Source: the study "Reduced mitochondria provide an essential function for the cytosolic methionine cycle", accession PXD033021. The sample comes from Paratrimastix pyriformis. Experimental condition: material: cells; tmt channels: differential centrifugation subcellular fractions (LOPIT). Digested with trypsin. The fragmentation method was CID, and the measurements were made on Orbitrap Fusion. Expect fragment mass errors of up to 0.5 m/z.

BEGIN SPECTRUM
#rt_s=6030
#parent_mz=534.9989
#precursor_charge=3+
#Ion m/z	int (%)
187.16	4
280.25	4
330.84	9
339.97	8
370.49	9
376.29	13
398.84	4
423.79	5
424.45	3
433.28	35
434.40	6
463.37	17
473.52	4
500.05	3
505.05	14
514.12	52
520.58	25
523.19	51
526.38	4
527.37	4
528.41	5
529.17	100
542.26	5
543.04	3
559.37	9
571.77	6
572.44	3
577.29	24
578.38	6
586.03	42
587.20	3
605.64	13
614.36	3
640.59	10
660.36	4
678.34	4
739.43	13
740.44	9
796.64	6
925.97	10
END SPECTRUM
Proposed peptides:
#1 [+229.1629]-VVVLVGETGSGK[+229.1629], 99%
Monoisotopic mass: 1601.9758 Da
Matched intensity: 77%
Bonds covered: 9 of 11
Taxon: Paratrimastix pyriformis
Residues the ladder does not order: V1-V3
Fragment ions: 529.17 = prec-H2O+++; 514.12 = b8++; 586.03 = b10++; 433.28 = y2; 520.58 = y3; 577.29 = y4; 463.37 = b7++; 505.05 = b8-H2O++; 376.29 = y1; 739.43 = b5; 605.64 = b11-H2O++; 640.59 = b4; 370.49 = b5++; 559.37 = y4-H2O; 339.97 = y5++; 796.64 = b6; 578.38 = y4 M+1; 434.40 = y2 M+1; 423.79 = y7-H2O++; 660.36 = y5-H2O; 678.34 = y5; 527.37 = b3; 398.84 = b6++; 614.36 = b11++